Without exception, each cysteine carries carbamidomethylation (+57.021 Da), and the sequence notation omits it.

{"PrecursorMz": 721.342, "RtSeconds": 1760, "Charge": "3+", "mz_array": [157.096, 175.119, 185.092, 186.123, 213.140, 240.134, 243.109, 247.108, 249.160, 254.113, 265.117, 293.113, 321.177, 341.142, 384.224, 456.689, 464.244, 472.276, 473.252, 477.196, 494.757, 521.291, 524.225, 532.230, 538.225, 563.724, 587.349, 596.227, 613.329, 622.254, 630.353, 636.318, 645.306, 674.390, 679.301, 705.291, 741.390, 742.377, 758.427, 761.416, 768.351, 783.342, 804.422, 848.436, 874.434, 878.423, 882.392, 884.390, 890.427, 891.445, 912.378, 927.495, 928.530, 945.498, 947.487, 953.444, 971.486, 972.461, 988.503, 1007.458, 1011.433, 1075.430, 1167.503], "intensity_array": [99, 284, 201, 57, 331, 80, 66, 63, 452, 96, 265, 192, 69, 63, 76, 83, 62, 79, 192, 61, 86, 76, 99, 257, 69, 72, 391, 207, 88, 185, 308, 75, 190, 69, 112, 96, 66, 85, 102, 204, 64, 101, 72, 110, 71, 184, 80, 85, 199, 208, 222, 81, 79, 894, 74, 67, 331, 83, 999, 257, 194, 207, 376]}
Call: YEKEM[Oxidation]TNYVPSSSPTGK[Carbamyl]GK, speculative, 35%
Assigned peaks: 186.123 -> y2-18 | 265.117 -> a2 | 293.113 -> b2 | 456.689 -> b7^2+ | 494.757 -> y10^2+ | 532.230 -> b4-18 | 538.225 -> b8^2+ | 613.329 -> y6-17 | 630.353 -> y6 | 804.422 -> y8 | 874.434 -> y9-17 | 891.445 -> y9 | 912.378 -> b7 | 971.486 -> y10-17 | 988.503 -> y10 | 1011.433 -> b8-64 | 1075.430 -> b8

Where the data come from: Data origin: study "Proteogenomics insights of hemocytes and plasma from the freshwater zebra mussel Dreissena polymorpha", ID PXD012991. In terms of species, the sample is from Dreissena polymorpha. Protease used: trypsin. Instrument | Q Exactive.